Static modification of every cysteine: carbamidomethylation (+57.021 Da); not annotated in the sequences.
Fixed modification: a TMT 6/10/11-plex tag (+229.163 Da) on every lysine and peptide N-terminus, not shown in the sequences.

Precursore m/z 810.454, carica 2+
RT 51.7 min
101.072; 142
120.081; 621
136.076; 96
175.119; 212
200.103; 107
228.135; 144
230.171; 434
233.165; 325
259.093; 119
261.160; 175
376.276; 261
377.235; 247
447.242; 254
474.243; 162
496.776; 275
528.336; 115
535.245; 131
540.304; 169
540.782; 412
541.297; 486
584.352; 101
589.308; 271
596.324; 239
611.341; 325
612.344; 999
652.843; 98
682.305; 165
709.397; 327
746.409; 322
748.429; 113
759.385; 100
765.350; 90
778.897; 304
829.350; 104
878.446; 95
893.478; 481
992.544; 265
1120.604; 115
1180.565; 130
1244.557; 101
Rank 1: EDVWLPLISYR
Confidence: 0.90
Not ruled out: none found
Modifications: only the fixed ones
Chemical formula: C74[13C]4H119N16[15N]O20
Matched intensity: 12%
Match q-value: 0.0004
Organism: Rattus norvegicus
Order taken from the database: E1-D2, V3-W4, P6-Y10
Peaks accounted for:
101.072; 142 "n/a"
120.081; 621 "n/a"
136.076; 96 "imm(Y)"
175.119; 212 "y1"
200.103; 107 "n/a"
228.135; 144 "n/a"
230.171; 434 "whole tag"
233.165; 325 "n/a"
259.093; 119 "n/a"
261.160; 175 "n/a"
376.276; 261 "n/a"
377.235; 247 "n/a"
447.242; 254 "n/a"
474.243; 162 "b2"
496.776; 275 "n/a"
528.336; 115 "n/a"
535.245; 131 "n/a"
540.304; 169 "n/a"
540.782; 412 "n/a"
541.297; 486 "n/a"
584.352; 101 "n/a"
589.308; 271 "n/a"
596.324; 239 "n/a"
611.341; 325 "n/a"
612.344; 999 "n/a"
652.843; 98 "n/a"
682.305; 165 "n/a"
709.397; 327 "n/a"
746.409; 322 "n/a"
748.429; 113 "y6"
759.385; 100 "b4"
765.350; 90 "n/a"
778.897; 304 "n/a"
829.350; 104 "n/a"
878.446; 95 "n/a"
893.478; 481 "n/a"
992.544; 265 "n/a"
1120.604; 115 "n/a"
1180.565; 130 "n/a"
1244.557; 101 "n/a"

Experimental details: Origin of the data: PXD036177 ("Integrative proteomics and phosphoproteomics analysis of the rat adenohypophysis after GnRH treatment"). The origin of the sample is Rattus norvegicus. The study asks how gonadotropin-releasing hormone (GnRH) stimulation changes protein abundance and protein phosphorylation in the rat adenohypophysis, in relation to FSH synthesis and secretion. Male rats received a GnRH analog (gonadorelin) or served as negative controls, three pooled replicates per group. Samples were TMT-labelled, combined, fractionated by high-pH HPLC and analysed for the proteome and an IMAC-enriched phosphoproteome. Experimental condition: material: adenohypophysis; multiplexed conditions: negative control and GnRH (gonadorelin) treated. The protein sample was treated with trypsin for digestion. Peptides were fragmented with HCD and the spectra were recorded on Q Exactive HF.